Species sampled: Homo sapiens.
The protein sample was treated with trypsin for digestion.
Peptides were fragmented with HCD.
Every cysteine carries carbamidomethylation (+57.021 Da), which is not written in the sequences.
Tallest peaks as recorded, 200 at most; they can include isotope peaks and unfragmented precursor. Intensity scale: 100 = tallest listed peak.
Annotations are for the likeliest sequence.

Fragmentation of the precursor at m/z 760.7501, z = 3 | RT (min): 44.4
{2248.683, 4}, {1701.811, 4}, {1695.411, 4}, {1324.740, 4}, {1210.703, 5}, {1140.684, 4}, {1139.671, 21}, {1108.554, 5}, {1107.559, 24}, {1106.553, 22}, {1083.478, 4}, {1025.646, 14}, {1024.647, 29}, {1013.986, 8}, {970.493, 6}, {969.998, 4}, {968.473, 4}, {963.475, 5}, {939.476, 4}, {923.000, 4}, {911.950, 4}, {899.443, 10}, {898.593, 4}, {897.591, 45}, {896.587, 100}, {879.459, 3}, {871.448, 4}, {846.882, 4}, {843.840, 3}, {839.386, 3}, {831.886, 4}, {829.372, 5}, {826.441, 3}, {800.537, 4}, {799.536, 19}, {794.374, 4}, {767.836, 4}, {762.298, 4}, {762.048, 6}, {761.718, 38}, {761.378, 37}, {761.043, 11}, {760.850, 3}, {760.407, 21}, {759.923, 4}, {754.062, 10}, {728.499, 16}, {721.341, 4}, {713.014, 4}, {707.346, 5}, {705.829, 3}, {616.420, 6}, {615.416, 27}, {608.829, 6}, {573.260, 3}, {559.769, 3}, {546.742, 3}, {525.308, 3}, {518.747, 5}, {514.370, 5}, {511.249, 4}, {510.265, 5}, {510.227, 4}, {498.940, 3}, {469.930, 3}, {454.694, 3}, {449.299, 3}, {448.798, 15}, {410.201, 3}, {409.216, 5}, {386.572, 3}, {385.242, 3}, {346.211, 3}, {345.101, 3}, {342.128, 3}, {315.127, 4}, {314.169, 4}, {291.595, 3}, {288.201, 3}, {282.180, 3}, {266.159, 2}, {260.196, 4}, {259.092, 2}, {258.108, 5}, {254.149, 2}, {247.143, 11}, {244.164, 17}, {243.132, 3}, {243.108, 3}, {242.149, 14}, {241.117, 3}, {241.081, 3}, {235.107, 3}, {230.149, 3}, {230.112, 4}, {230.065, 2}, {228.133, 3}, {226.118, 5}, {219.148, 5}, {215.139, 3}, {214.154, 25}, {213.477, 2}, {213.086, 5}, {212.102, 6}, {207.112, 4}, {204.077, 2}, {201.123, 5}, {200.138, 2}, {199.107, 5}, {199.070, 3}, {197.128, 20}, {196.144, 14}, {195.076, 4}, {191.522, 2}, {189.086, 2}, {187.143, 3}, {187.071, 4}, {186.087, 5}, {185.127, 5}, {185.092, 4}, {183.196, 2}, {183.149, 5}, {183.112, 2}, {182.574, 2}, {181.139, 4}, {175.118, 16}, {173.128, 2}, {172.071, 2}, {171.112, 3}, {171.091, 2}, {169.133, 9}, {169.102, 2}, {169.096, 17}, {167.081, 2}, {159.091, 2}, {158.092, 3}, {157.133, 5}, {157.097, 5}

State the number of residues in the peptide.
22 amino acid residues.

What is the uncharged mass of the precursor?
Evaluating 3 × (m/z − 1.00728) gives 2279.228 Da.

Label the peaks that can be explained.
175.118 (y1 +R) | 288.201 (y2 +I) | 514.370 (y4 +LL) | 615.416 (y5 +T) | 728.499 (y6 +I) | 799.536 (y7 +A) | 896.587 (y8 +P) | 448.798 (y8^2) | 1024.647 (y10 +GA) | 1139.671 (y11 +N[Deamidated]) | 1210.703 (y12 +A) | 1324.740 (y13 +N) | 242.149 (b2 +QI) | 158.092 (y1-NH3) | 409.216 (b4-H2O) | 410.201 (b4-NH3) | 510.265 (b5-H2O) | 511.249 (b5-NH3) | 214.154 (a2) | 157.133 (internal-IA-CO) | 169.096 (internal-AP) | 172.071 (internal-GN) | 185.127 (internal-IA) | 186.087 (internal-AN) | 187.071 (internal-AN[Deamidated]) | 187.143 (internal-IT-CO) | 197.128 (internal-IT-H2O) | 215.139 (internal-IT) | 226.118 (internal-GAP) | 230.149 (internal-TK) | 282.180 (internal-PAI) | 315.127 (internal-ENA) | 449.299 (y8^2 iso1) | 616.420 (y5 iso1) | 800.537 (y7 iso1) | 897.591 (y8 iso1) | 898.593 (y8 iso2) | 1025.646 (y10 iso1) | 1140.684 (y11 iso1)

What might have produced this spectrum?
QIANTKGNENAN[Deamidated]GAPAITLLIR
Certainty: 0.99

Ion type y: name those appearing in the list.
y1, y2, y4, y5, y6, y7, y8, y10, y11, y12 and y13.

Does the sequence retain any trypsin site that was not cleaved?
1 in total, after K6.

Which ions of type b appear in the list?
b2.